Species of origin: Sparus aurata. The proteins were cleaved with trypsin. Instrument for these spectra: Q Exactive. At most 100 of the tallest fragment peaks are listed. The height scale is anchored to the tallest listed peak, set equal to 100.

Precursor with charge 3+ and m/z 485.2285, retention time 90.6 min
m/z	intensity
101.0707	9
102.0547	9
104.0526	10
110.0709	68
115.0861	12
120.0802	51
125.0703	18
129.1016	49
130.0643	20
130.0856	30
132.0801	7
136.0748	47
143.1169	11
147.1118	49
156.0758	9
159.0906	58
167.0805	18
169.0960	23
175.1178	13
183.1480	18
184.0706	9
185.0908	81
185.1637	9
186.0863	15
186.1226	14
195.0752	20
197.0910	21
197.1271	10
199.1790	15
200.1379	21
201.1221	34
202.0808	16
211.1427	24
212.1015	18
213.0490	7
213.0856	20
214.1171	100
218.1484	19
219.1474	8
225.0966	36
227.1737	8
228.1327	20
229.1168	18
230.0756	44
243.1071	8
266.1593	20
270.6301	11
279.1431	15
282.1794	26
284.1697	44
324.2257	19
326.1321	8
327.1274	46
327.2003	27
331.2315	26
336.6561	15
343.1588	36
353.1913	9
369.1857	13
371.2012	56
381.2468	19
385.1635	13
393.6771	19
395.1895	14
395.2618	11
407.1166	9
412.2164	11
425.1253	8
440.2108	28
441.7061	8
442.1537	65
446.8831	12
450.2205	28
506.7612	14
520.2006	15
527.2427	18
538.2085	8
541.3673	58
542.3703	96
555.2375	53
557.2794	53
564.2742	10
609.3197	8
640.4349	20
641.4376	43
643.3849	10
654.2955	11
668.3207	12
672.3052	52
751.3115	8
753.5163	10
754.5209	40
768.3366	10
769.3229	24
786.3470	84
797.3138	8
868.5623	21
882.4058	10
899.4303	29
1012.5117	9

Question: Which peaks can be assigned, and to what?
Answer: [(147.1118, "y1"), (284.1697, "y2"), (371.2012, "y3"), (557.2794, "y4"), (279.1431, "y4(2+)"), (672.3052, "y5"), (336.6561, "y5(2+)"), (786.3470, "y6"), (393.6771, "y6(2+)"), (899.4303, "y7"), (450.2205, "y7(2+)"), (1012.5117, "y8"), (506.7612, "y8(2+)"), (564.2742, "y9(2+)"), (446.8831, "y11(3+)"), (213.0856, "b2"), (327.1274, "b3"), (442.1537, "b4"), (555.2375, "b5"), (668.3207, "b6"), (129.1016, "y1-H2O"), (130.0856, "y1-NH3"), (266.1593, "y2-H2O"), (353.1913, "y3-H2O"), (270.6301, "y4-NH3(2+)"), (654.2955, "y5-H2O"), (768.3366, "y6-H2O"), (769.3229, "y6-NH3"), (385.1635, "y6-NH3(2+)"), (882.4058, "y7-NH3"), (441.7061, "y7-NH3(2+)"), (195.0752, "b2-H2O"), (425.1253, "b4-NH3"), (538.2085, "b5-NH3"), (185.0908, "a2"), (527.2427, "a5"), (199.1790, "int(LL-CO)"), (200.1379, "int(LN-CO)"), (201.1221, "int(DL-CO)"), (202.0808, "int(ND-CO)"), (212.1015, "int(PN)"), (225.0966, "int(SH)"), (227.1737, "int(LL)"), (228.1327, "int(LN)"), (229.1168, "int(DL)"), (230.0756, "int(ND)"), (343.1588, "int(NDL)"), (440.2108, "int(PNDL)"), (110.0709, "immonium H"), (159.0906, "immonium W")]

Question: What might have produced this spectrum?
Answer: DPNDLLNDWSHK (98%)
Apparently also in the isolation window: VNIVPILAK [z=2] - b2 214.1171, y2 218.1484, b3 327.2003, y3 331.2315, y5 541.3673, y6 640.4349, y7 753.5163